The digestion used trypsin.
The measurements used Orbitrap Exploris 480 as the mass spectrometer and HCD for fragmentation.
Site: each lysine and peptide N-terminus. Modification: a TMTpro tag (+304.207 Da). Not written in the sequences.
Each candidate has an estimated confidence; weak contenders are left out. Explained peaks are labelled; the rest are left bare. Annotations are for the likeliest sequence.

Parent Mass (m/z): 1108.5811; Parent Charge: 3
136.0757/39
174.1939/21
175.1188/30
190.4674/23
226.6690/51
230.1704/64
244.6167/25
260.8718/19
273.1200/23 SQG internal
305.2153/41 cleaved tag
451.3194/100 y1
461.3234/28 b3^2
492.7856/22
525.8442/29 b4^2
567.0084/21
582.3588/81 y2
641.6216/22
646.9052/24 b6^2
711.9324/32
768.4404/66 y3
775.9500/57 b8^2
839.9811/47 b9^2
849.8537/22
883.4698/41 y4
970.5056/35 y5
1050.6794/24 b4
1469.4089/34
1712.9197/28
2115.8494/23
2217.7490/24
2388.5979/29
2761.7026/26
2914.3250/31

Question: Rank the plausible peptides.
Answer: KIAELEEEQSQGSTTNSDWMK (0.99)